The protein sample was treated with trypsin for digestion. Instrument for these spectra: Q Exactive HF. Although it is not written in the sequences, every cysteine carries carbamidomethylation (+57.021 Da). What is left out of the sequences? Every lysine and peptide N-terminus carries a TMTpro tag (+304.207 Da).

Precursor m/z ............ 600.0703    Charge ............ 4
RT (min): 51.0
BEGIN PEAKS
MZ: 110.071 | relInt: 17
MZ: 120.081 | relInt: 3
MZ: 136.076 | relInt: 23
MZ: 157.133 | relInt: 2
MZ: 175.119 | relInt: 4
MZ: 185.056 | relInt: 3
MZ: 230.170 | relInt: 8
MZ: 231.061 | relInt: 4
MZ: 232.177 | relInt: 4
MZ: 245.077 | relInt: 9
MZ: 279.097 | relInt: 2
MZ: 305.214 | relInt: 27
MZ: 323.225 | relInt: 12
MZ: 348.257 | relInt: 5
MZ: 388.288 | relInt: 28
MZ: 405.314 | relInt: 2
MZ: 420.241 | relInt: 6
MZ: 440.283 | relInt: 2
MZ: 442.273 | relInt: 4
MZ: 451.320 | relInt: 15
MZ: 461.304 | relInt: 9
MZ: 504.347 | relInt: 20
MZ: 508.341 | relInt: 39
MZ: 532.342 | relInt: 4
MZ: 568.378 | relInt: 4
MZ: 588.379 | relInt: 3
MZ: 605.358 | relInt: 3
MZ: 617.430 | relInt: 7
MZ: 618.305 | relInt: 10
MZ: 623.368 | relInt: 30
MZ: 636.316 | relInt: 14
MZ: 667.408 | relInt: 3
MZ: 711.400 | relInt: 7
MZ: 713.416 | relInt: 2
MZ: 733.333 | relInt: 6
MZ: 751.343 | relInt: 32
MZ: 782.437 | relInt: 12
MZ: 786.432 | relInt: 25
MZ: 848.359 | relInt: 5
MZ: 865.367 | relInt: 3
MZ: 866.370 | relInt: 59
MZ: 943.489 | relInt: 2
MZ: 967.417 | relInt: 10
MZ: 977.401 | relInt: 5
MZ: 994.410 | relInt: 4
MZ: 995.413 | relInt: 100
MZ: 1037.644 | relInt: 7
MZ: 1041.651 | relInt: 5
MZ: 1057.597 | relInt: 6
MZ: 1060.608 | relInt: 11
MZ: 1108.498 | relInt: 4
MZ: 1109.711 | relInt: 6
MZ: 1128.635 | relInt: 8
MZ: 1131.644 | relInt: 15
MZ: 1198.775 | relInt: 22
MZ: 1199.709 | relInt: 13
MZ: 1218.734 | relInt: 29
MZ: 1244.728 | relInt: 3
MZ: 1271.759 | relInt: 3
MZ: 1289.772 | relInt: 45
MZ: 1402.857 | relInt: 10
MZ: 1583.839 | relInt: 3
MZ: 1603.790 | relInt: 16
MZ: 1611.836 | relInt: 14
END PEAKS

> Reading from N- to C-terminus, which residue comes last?
Lysine (K)

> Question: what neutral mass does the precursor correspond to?
Evaluating 4 × (m/z − 1.00728) gives 2396.252 Da.

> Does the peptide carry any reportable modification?
No modifications to list.

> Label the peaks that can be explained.
451.320: y1 +K
508.341: y2 +G
623.368: y3 +D
786.432: y4 +Y
1218.734: y5 +K
1289.772: y6 +A
1402.857: y7 +I
420.241: b1 +D
636.316: b3 +DT
751.343: b4 +D
866.370: b5 +D
995.413: b6 +E
1108.498: b7 +I
1611.836: b9 +AK
605.358: y3-H2O
1271.759: y6-H2O
618.305: b3-H2O
733.333: b4-H2O
848.359: b5-H2O
977.401: b6-H2O
967.417: a6
1583.839: a9
231.061: internal DD
245.077: internal DE
279.097: internal YD
504.347: internal AK
617.430: internal IAK
667.408: internal AKY
711.400: internal KYD
782.437: internal AKYD
136.076: imm. Y
305.214: tag ion

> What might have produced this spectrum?
DDTDDEIAKYDGK
Estimated probability: 99%

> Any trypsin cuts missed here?
1 (after K9).

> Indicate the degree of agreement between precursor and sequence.
Theory gives m/z 600.0705; the error is then -0.3 ppm.